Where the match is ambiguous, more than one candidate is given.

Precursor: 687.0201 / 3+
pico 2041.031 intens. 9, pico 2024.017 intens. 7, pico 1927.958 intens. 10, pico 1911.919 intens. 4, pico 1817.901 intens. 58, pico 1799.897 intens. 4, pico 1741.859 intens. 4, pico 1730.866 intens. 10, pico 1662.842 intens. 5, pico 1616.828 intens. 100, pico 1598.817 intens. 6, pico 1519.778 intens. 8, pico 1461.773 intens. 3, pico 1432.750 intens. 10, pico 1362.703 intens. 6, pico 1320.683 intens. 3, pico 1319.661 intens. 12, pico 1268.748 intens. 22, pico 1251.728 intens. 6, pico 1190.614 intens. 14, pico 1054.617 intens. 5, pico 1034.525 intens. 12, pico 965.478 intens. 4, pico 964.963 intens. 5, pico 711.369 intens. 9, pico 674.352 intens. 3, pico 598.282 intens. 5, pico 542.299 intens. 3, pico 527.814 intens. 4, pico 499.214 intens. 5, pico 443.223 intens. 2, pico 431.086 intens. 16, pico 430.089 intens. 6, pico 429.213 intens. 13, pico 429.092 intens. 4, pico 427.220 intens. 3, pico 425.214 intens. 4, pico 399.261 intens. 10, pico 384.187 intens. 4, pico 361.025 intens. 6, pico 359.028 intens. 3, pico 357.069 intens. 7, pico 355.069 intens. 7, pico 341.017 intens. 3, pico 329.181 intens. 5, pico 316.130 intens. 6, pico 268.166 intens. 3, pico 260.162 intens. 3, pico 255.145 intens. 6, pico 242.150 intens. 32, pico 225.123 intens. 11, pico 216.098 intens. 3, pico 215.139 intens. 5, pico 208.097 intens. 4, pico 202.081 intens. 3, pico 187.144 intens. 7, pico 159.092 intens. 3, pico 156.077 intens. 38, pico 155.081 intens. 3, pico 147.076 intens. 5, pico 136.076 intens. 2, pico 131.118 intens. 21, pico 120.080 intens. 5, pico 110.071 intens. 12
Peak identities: 156.08: y1 | 255.15: y2 | 384.19: y3 | 499.21: y4 | 598.28: y5 | 711.37: y6 | 1034.53: y9 | 1190.61: y11 | 1319.66: y12 | 1432.75: y13 | 1519.78: y14 | 1616.83: y15 | 1730.87: y16 | 1817.90: y17 | 242.15: b2 | 329.18: b3 | 443.22: b4 | 1461.77: b14 | 1598.82: y15-H2O | 1799.90: y17-H2O | 1927.96: y18-H2O | 964.96: y18-NH3++ | 225.12: b2-NH3 | 425.21: b4-H2O | 202.08: internal SN | 216.10: internal QS | 427.22: internal PSLE | 110.07: imm H
Suggested sequence: LQSNPSLEGVSHVIVDEVH
Probability correct: 99%
Elemental formula: C89H143N25O31 | Precursor mass error: +0.1 ppm | Explained intensity: 64% | Source protein: ATP-dependent RNA helicase DHX30 (DHX30, Q7L2E3) | Residues: 544-562 | Organism: Homo sapiens | Order taken from the database: L1-Q2, G9-V10, S11-V13

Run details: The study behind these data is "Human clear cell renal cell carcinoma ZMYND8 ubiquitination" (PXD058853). organism=Homo sapiens. The study asks how the ubiquitin ligase adaptor SPOP modifies ZMYND8 in clear cell renal cell carcinoma and drives mTOR inhibitor resistance. For this dataset, tagged ZMYND8 was co-expressed with ubiquitin and SPOP in 293T cells and immunopurified (anti-HA or anti-Flag) to map ubiquitination sites. Sample details: strain: HEK293T; material: cell lysate immunoprecipitate; genotype: overexpression of tagged ZMYND8, ubiquitin and SPOP. Protease used: trypsin. Recorded on LTQ Orbitrap Elite. The software merged each recognised isotope cluster into one peak at charge 1.